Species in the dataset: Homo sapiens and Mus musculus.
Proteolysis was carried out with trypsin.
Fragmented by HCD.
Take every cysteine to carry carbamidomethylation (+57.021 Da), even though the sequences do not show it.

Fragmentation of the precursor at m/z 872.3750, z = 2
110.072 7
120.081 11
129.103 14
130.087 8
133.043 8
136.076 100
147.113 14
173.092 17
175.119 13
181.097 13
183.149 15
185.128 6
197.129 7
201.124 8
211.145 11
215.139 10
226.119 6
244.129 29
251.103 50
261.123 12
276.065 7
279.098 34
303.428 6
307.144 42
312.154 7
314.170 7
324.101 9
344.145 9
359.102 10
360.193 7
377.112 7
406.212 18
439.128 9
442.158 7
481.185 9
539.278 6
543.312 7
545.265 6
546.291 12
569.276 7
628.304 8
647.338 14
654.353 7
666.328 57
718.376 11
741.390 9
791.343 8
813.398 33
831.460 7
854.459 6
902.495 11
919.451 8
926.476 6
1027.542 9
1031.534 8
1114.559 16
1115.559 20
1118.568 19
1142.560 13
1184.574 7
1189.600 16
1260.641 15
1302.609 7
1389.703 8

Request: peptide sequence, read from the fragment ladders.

The precursor ion at m/z 872.3750 carries charge 2+, so its neutral mass is 1742.735 Da.

y series (read from the C-terminus; start 19.018, water plus a proton):
y1 147.113: +128.095 = K
y2 307.144: +160.031 = C(+57.02)
y3 406.212: +99.068 = V
y4 569.276: +163.064 = Y
y5 666.328: +97.052 = P
y6 813.398: +147.070 = F
y7 926.476: +113.078 = L/I
y9 1142.560: +216.084 = a gap that fits D + T, or E + S (order open)
Step from the last y ion to MH+: 601.18 = an open gap

b ladder as read from the N-terminus, with a proton (1.007) as the base:
b2 279.098: +278.091 = a gap that fits D + Y, or F + M, or M + M(+15.99) (order open)
b3 442.158: +163.060 = Y

Joining the ladders at b 442.158 and y 1142.560: 160.03 = C(+57.02)

Partial sequence: [278.091]YC[216.084]LFPYVCK. L stands for leucine or isoleucine, which have the same mass.

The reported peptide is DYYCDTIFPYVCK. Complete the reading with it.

278.091: DY, 278.090 by calculation
216.084: DT, 216.075 by calculation
Its calculated mass is 1742.732 Da, and the precursor gives 1742.735.

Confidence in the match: almost certain
Peak labels: 120.081 is Imm-F, 129.103 is y1-H2O, 130.087 is y1-NH3, 133.043 is Imm-C(cam), 136.076 is Imm-Y, 147.113 is y1, 197.129 is int(TI-H2O), 215.139 is int(TI), 251.103 is a2, 261.123 is int(PY), 276.065 is int(CD), 279.098 is b2, 307.144 is y2, 324.101 is int(YC), 359.102 is int(CDT-H2O), 360.193 is int(PYV), 377.112 is int(CDT), 406.212 is y3, 439.128 is int(YCD), 442.158 is b3, 569.276 is y4, 666.328 is y5, 813.398 is y6, 926.476 is y7, 1142.560 is y9